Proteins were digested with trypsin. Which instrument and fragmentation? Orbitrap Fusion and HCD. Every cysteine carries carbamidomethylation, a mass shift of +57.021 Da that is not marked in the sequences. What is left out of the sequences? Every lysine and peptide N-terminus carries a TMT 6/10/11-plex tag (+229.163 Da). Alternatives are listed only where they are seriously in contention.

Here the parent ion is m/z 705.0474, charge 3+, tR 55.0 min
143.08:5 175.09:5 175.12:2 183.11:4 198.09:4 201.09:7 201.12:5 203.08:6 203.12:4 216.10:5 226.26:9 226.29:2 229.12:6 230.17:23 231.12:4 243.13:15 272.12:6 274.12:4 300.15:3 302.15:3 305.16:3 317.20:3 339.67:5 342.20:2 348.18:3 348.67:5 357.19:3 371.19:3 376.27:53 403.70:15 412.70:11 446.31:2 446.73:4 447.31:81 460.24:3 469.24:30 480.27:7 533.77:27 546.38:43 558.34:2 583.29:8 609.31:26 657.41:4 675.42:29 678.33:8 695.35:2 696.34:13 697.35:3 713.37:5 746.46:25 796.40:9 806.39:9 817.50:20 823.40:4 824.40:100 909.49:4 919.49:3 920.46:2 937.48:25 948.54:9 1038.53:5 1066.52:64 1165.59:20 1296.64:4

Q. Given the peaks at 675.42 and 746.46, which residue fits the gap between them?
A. The residue mass of alanine (A) is 71.04, which matches the gap of 71.04.

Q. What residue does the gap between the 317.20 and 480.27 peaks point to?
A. The gap amounts to 163.07; the matching residue is tyrosine (Y) at residue mass 163.06.

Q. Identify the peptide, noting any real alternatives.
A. SYESQIEVMAAEVAK [99%]

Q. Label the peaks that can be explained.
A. 143.08 internal AA | 175.09 internal MA-CO | 198.09 internal SQ-H2O | 201.09 internal AE | 201.12 internal EV-CO | 203.08 internal MA | 203.12 internal VM-CO | 216.10 internal SQ | 229.12 internal EV | 230.17 whole tag | 231.12 internal VM | 243.13 internal IE | 272.12 internal AAE | 274.12 internal MAA | 300.15 internal AEV | 302.15 internal VMA | 317.20 b1 | 342.20 internal IEV | 371.19 internal QIE | 376.27 y1 | 447.31 y2 | 480.27 b2 | 546.38 y3 | 609.31 b3 | 657.41 y4-H2O | 675.42 y4 | 678.33 b4-H2O | 696.34 b4 | 746.46 y5 | 796.40 a5 | 806.39 b5-H2O | 817.50 y6 | 824.40 b5 | 909.49 a6 | 937.48 b6 | 948.54 y7 | 1038.53 a7 | 1066.52 b7 | 1165.59 b8